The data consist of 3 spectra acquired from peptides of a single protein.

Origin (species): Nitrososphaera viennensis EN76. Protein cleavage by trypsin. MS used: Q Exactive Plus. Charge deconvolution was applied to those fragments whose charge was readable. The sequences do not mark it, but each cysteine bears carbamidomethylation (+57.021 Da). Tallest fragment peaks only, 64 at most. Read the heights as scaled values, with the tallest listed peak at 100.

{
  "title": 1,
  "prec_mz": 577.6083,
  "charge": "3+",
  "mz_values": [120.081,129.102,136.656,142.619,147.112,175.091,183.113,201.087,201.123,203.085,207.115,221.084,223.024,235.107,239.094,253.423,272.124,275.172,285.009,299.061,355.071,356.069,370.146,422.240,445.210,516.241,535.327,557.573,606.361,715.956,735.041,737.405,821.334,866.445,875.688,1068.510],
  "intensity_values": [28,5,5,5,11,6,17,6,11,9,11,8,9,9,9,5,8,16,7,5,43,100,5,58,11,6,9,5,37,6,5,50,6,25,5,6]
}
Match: EVSFAEAMEMALFGAK [firm]
Ions assigned: 120.08 F immonium; 129.10 y1-H2O; 147.11 y1; 175.09 internal AM-CO; 201.09 internal AE; 201.12 a2; 203.09 internal AM; 207.12 internal SF-CO; 235.11 internal SF; 272.12 internal AEA; 275.17 y3; 422.24 y4; 445.21 b4-H2O; 516.24 b5-H2O; 535.33 y5; 606.36 y6; 737.41 y7; 866.45 y8; 1068.51 y10

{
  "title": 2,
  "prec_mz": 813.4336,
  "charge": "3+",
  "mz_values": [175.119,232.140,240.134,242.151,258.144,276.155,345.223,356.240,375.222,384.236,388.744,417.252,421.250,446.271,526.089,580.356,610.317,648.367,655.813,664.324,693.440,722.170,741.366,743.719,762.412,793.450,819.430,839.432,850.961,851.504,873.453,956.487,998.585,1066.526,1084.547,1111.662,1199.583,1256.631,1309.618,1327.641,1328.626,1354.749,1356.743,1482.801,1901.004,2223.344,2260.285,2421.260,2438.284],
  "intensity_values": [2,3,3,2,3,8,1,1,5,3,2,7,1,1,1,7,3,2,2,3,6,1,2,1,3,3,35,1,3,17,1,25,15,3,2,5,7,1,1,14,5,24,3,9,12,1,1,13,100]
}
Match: RGAVPVITGFIGADQHGNTTTIGR [firm]
Ions assigned: 175.12 y1; 232.14 y2; 242.15 internal IGA; 345.22 y3; 356.24 a4; 384.24 b4; 388.74 b8-H2O²⁺; 417.25 b9-H2O²⁺; 446.27 y4; 580.36 b6; 648.37 y6; 655.81 y13-NH3²⁺; 664.32 y13²⁺; 693.44 b7; 762.41 y7; 819.43 y8; 851.50 b9; 956.49 y9; 998.59 b10; 1066.53 y10-H2O; 1084.55 y10; 1111.66 b11; 1199.58 y11; 1309.62 y13-H2O; 1327.64 y13; 1354.75 b14; 1482.80 b15; 2438.28 precursor

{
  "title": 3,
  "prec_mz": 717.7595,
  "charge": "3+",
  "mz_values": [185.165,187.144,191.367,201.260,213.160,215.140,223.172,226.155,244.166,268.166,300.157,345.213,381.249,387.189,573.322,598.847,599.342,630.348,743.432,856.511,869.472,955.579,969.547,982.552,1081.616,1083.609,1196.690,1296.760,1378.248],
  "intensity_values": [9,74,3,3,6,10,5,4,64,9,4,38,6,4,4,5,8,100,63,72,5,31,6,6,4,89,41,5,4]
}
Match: TIGELKDVLGGIVLLGEVTPK [firm]
Ions assigned: 185.17 internal VL-CO; 187.14 a2; 213.16 internal VL; 215.14 b2; 226.16 y2-H2O; 244.17 y2; 300.16 internal IGE; 345.21 y3; 387.19 internal GEVT; 573.32 y5; 598.85 b12²⁺; 630.35 y6; 743.43 y7; 856.51 y8; 955.58 y9; 969.55 b9; 1083.61 b11; 1196.69 b12

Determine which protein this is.
Aspartokinase (thrA, A0A060HPC4).

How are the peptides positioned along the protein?
TIGELKDVLGGIVLLGEVTPK (99-119), RGAVPVITGFIGADQHGNTTTIGR (187-210), EVSFAEAMEMALFGAK (254-269).

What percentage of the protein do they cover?
Sequence coverage: 61/469 residues, 13%.